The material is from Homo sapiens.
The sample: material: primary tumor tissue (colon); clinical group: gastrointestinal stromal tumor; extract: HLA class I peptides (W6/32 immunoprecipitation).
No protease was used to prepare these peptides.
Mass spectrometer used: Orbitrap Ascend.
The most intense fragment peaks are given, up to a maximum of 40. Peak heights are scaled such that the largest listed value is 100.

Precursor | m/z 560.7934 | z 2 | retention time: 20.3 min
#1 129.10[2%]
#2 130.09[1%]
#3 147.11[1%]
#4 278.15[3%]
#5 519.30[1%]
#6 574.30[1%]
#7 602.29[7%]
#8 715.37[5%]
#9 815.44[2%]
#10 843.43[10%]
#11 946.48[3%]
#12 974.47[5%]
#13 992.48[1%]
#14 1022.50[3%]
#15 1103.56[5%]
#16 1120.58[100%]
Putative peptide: RTSQEIQMK (0.75); alternatively RTSQELQMK (0.20)
The sequence fits with Ile and with Leu.
Fragment ions for the first candidate: 147.11 = y1 | 278.15 = y2 | 519.30 = y4 | 602.29 = b5 | 715.37 = b6 | 843.43 = b7 | 974.47 = b8 | 129.10 = y1-H2O | 130.09 = y1-NH3 | 574.30 = a5 | 815.44 = a7 | 946.48 = a8 | 1120.58 = p